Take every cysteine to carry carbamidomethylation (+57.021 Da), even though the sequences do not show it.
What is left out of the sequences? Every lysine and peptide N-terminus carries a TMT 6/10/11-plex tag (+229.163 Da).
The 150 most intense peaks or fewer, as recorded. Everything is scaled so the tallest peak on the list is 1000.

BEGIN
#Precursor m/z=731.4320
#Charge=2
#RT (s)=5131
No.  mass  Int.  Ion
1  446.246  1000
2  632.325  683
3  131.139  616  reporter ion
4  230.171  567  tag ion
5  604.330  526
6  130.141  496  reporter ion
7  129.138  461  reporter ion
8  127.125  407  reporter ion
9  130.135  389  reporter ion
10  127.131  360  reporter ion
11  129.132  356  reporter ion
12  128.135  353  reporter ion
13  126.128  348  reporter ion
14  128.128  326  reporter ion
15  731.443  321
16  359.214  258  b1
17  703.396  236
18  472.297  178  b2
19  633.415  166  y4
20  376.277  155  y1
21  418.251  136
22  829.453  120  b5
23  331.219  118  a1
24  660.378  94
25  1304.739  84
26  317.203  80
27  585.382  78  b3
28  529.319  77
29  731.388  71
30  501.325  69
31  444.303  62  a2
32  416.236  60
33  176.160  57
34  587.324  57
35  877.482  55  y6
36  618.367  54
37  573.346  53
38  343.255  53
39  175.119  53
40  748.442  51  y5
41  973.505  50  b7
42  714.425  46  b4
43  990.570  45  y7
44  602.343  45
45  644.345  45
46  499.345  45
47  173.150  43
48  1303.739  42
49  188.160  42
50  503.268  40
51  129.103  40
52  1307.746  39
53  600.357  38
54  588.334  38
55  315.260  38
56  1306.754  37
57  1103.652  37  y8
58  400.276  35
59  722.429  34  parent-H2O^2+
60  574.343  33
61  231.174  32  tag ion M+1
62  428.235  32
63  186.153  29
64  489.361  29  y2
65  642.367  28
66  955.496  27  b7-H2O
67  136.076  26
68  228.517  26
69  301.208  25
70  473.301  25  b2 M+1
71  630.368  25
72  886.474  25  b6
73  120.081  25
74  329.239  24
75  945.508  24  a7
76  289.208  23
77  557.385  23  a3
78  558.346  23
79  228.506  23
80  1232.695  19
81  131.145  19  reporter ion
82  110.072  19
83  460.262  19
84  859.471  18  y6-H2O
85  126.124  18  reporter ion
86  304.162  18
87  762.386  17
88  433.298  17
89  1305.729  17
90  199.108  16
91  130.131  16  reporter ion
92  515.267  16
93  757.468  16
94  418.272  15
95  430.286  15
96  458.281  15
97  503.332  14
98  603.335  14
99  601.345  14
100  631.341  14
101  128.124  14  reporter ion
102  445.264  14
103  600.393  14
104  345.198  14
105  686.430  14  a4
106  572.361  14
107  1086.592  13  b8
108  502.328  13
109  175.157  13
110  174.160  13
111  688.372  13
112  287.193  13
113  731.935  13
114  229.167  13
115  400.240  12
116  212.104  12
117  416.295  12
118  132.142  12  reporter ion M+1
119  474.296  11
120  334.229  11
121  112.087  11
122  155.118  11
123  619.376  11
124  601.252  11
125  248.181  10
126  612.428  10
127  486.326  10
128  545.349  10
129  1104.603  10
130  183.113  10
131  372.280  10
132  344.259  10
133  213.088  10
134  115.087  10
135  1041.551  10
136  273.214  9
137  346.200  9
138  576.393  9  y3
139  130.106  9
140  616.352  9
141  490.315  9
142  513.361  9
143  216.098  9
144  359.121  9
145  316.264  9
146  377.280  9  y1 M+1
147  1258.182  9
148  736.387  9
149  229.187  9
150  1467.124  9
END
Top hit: ELLEDGSIK
Probability correct: 99%
Modifications: only the fixed ones
Error: +0.2 ppm
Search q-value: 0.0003
Precursor neutral mass: 1460.849 Da

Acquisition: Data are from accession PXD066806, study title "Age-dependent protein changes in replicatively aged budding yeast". Source organism: Saccharomyces cerevisiae. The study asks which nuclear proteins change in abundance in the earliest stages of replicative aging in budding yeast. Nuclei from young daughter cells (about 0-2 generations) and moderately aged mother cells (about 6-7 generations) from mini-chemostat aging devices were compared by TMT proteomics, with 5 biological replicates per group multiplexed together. Sample conditions: strain: BY4743 (diploid); material: isolated nuclei. Proteins were digested with trypsin. Measured on Q Exactive.